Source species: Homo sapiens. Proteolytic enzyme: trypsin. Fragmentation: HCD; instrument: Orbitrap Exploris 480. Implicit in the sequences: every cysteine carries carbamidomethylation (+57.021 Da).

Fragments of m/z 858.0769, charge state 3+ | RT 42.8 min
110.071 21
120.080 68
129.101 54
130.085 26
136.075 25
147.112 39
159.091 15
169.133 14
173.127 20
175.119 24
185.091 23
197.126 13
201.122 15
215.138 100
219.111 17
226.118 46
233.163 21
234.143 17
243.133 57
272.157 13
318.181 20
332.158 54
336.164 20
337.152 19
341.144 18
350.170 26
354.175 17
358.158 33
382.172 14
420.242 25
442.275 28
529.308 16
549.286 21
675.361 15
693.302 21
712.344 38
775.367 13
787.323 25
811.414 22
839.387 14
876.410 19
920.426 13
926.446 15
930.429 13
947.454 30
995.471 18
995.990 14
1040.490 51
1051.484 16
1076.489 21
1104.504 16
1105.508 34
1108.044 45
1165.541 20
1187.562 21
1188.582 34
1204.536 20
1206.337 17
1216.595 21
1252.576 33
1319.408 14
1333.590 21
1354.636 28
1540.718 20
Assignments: 110.07 Imm-H | 129.10 y1-H2O | 130.09 y1-NH3 | 136.08 Imm-Y | 147.11 y1 | 159.09 Imm-W | 215.14 a2 | 243.13 b2 | 341.14 int. DPQ | 358.16 b3 | 420.24 y4 | 549.29 y5 | 712.34 y6 | 811.41 y7 | 839.39 y14^2 | 926.45 y8 | 930.43 y16-NH3^2 | 995.47 y17^2 | 1040.49 y9 | 1108.04 y19^2 | 1165.54 y20^2 | 1204.54 b21-H2O^2 | 1354.64 y12 | 1540.72 y13
Possible sequences:
- IEDPQIQAHWSNINDVYESSVK (99%)
Modified residues: none
Chemical formula: C113H170N30O39
Precursor error: -5.9 ppm
From protein: Mediator of RNA polymerase II transcription subunit 17 (MED17, Q9NVC6)
Residues: 455-476
Protein's organism: Homo sapiens
Precursor neutral mass: 2571.209 Da
Residues whose order the peaks leave open: I1-E2, P4-Q5, I6-A8, S11-I13, S19-V21